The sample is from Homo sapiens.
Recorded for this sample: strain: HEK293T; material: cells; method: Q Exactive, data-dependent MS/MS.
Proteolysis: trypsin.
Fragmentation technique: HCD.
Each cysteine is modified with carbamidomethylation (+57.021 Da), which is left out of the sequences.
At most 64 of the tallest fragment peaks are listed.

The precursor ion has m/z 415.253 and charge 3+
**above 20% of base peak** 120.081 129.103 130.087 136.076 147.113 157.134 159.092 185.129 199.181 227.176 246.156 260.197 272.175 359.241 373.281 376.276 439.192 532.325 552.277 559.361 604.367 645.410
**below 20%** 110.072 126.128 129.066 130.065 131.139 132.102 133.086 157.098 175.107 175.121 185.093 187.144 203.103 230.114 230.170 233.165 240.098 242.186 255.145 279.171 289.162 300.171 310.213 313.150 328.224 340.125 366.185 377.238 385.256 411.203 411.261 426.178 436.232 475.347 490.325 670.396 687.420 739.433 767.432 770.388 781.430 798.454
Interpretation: LITTQQWLIK (prob. 0.99)
PTMs: none | Formula: C59H98N14O15 | Calculated monoisotopic mass: 1242.7336 Da | Explained intensity: 38% | Cleavages seen: 7 of 9 | Source protein: ATP synthase F(0) complex subunit a (MT-ATP6, P00846) | Species: Homo sapiens | Residues whose order the peaks leave open: T4-Q5
Assigned peaks: 129.103 y1-H2O, 130.087 y1-NH3, 147.113 y1, 159.092 imm W, 187.144 y3++, 199.181 a2, 227.176 b2, 242.186 y2-H2O, 260.197 y2, 310.213 b3-H2O, 328.224 b3, 373.281 y3, 411.261 b4-H2O, 559.361 y4, 670.396 y5-NH3, 687.420 y5, 798.454 y6-NH3